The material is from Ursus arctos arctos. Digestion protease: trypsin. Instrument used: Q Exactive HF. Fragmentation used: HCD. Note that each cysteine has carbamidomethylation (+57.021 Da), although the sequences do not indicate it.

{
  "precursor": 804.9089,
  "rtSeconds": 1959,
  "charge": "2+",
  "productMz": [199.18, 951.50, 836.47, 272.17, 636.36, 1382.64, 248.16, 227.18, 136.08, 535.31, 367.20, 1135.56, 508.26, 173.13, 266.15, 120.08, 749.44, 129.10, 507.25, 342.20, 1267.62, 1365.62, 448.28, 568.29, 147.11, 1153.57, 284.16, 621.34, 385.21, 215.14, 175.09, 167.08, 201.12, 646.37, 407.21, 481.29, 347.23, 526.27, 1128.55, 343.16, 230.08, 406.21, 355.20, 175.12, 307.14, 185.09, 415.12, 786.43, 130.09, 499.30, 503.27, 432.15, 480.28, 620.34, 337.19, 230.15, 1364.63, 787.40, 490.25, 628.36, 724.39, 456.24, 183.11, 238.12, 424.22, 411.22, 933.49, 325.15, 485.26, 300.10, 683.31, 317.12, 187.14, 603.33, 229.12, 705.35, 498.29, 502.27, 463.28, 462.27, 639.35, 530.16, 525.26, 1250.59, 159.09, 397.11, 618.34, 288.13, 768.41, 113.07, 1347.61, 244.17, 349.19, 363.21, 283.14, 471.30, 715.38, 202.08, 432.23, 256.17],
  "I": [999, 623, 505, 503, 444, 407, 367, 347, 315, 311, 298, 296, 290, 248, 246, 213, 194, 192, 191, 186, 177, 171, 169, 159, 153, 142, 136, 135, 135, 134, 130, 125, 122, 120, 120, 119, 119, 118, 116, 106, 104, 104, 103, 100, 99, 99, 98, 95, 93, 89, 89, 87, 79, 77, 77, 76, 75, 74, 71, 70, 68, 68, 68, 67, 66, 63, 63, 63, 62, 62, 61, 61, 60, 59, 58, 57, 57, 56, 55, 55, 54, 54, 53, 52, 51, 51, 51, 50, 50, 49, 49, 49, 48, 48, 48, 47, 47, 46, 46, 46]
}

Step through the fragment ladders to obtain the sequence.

The precursor ion at m/z 804.9089 carries charge 2+, so its neutral mass is 1607.803 Da.

With water plus a proton (19.018) as the starting point, the y ladder from the C-terminus reads:
y1 147.11: +128.09 = K
y2 248.16: +101.05 = T
y3 347.23: +99.07 = V
y4 448.28: +101.05 = T
y5 535.31: +87.03 = S
y6 636.36: +101.05 = T
y7 749.44: +113.08 = L/I
y8 836.47: +87.03 = S
y9 951.50: +115.03 = D
y(n) 1153.57: +202.07 = a gap, perhaps A + M, or D + S
y(n) 1267.62: +114.05 = N
y(n) 1382.64: +115.02 = D
From the final y ion to the whole peptide (MH+): 226.17 = possibly L/I + L/I

The b series goes from the N-terminus, and its starting value is a proton (1.007):
b2 227.18: +226.17 = possibly L/I + L/I
b3 342.20: +115.02 = D
b4 456.24: +114.04 = N

These singly charged ions give only part of the sequence: [gap 226.17]DN[gap 202.07]DSLTSTVTK. I and L are not distinguished.

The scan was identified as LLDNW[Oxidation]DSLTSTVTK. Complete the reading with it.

LL weighs 226.168, for the gap of 226.17.
W[Oxidation] weighs 202.074, for the gap of 202.07.
The whole peptide comes to 1607.804 Da, against 1607.803 measured.

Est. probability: 90%
Ions assigned: 129.10 (y1-H2O) | 130.09 (y1-NH3) | 147.11 (y1) | 159.09 (imm(W)) | 173.13 (internal SL-CO) | 183.11 (internal SL-H2O) | 187.14 (internal LT-CO) | 199.18 (a2) | 201.12 (internal SL) | 202.08 (internal DN-CO) | 215.14 (internal LT) | 227.18 (b2) | 229.12 (internal LD) | 230.08 (internal DN) | 230.15 (y2-H2O) | 248.16 (y2) | 317.12 (internal NW[Oxidation]) | 342.20 (b3) | 343.16 (internal LDN) | 347.23 (y3) | 432.15 (internal DNW[Oxidation]) | 448.28 (y4) | 456.24 (b4) | 535.31 (y5) | 568.29 (y10-H2O²⁺) | 618.34 (y6-H2O) | 636.36 (y6) | 683.31 (y12-NH3²⁺) | 749.44 (y7) | 836.47 (y8) | 933.49 (y9-H2O) | 951.50 (y9) | 1135.56 (y10-H2O) | 1153.57 (y10) | 1250.59 (y11-NH3) | 1267.62 (y11) | 1364.63 (y12-H2O) | 1365.62 (y12-NH3) | 1382.64 (y12)